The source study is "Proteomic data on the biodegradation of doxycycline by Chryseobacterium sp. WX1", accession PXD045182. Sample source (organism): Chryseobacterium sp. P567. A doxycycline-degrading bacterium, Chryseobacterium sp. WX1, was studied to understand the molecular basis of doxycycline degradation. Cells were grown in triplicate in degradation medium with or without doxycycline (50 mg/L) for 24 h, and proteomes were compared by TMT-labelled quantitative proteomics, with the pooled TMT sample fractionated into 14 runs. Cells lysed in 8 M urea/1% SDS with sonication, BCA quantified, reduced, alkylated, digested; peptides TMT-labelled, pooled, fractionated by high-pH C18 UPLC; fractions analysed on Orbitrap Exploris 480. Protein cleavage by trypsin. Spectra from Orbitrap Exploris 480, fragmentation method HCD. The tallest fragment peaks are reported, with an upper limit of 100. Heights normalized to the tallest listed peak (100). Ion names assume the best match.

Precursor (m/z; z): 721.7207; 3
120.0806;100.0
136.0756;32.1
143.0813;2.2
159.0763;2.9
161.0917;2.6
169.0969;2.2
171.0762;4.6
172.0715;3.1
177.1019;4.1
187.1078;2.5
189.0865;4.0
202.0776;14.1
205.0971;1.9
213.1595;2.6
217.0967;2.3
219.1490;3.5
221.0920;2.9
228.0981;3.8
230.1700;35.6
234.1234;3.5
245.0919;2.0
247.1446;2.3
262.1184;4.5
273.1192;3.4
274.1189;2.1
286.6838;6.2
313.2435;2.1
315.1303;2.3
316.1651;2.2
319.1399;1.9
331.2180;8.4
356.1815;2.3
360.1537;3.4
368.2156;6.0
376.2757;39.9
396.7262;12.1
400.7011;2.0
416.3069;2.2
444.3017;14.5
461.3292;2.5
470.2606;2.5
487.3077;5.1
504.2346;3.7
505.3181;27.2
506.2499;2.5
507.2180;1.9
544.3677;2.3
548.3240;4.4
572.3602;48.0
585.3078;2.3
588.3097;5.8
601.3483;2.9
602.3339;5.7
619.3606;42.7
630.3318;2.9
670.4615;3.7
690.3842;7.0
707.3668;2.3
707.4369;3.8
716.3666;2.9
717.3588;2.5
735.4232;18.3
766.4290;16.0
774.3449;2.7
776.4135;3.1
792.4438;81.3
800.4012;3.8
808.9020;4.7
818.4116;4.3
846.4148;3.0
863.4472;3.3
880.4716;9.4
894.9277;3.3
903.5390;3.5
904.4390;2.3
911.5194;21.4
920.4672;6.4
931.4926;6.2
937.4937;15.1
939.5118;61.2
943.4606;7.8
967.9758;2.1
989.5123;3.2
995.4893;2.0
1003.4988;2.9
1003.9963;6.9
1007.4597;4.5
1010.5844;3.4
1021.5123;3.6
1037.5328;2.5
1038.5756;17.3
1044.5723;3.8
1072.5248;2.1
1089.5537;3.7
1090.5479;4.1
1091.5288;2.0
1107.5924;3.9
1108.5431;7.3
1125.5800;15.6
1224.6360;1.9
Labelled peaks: 376.28 = y1+, 505.32 = y2+, 619.36 = y3+, 766.43 = y4+, 880.47 = y5+, 937.49 = y6+, 1125.58 = y8+, 1224.64 = y9+, 331.22 = b1+, 444.30 = b2+, 572.36 = b3+, 735.42 = b4+, 792.44 = b5+, 939.51 = b6+, 1038.58 = b7+, 487.31 = y2-H2O+, 601.35 = y3-H2O+, 602.33 = y3-NH3+, 863.45 = y5-NH3+, 920.47 = y6-NH3+, 1021.51 = y7-NH3+, 1108.54 = y8-NH3+, 1107.59 = b8-H2O+, 416.31 = a2+, 544.37 = a3+, 911.52 = a6+, 1010.58 = a7+, 159.08 = int TG, 161.09 = int ST-CO, 169.10 = int VS-H2O, 171.08 = int ST-H2O, 172.07 = int GN, 177.10 = int GF-CO, 187.11 = int VS, 189.09 = int ST, 205.10 = int GF, 219.15 = int FV-CO, 221.09 = int YG, 234.12 = int NF-CO, 247.14 = int FV, 262.12 = int NF, 273.12 = int TGN, 319.14 = int GNF, 360.15 = int STGN, 120.08 = Imm-F, 136.08 = Imm-Y, 230.17 = whole tag
ID: (tmt)-TIQYGFVSTGNFNEK(tmt)
How sure: 99%
Mods: a TMT 6/10/11-plex tag on the N-terminus and a TMT 6/10/11-plex tag on K15 | Calculated mass: 2162.1414 Da | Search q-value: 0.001 | Precursor neutral mass: 2162.140 Da